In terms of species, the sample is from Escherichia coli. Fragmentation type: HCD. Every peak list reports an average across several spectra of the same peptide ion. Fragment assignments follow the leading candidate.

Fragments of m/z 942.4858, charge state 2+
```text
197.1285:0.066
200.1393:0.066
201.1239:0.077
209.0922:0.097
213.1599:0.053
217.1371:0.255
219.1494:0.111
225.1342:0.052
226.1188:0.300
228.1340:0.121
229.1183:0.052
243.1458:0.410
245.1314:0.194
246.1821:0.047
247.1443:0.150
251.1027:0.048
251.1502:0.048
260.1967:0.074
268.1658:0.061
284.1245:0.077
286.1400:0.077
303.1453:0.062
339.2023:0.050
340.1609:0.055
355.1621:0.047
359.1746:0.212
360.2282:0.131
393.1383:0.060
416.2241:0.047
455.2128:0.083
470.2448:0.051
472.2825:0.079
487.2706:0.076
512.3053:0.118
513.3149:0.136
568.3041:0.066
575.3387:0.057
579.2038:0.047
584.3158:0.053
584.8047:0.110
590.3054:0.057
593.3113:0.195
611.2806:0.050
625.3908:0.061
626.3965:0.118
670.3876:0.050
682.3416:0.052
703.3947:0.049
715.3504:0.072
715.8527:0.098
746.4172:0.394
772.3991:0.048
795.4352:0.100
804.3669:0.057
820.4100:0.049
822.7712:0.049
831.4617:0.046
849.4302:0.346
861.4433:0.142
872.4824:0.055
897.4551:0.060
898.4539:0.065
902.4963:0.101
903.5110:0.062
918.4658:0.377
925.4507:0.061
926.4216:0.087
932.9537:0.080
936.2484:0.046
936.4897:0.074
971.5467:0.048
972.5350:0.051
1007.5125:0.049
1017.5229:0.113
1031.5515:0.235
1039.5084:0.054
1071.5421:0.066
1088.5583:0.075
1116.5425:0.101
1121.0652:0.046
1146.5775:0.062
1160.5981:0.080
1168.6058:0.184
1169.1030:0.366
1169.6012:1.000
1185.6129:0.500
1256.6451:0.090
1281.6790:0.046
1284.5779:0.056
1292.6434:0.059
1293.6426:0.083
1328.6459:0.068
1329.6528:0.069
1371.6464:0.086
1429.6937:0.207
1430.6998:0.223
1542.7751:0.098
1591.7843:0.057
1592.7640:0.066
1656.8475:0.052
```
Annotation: [(746.4172, "y8"), (861.4433, "y9"), (918.4658, "y10"), (1031.5515, "y11"), (1168.6058, "y12"), (584.8047, "y12++"), (1328.6459, "y13"), (1429.6937, "y14"), (715.3504, "y14++"), (1542.7751, "y15"), (229.1183, "b2"), (201.1239, "a2"), (715.8527, "y14++ M+1"), (1329.6528, "y13 M+1"), (1430.6998, "y14 M+1")]
Proposed sequence: LN[Deamidated]IITC[Carbamidomethyl]HLGN[Deamidated]GGSVSAIR
ID confidence: firm
Other possibilities: -
Modified residues: deamidation on N2, carbamidomethylation on C6 and deamidation on N10
Molecular formula: C79H134N24O27S
Calculated monoisotopic mass: 1882.9571 Da
Share of listed intensity explained: 21%
Cleavages seen: 9 of 17
Protein match: Acetate kinase (ackA, P0A6A3)
Organism: Escherichia coli
Stretches of unproven order: L1-N2, G11-R18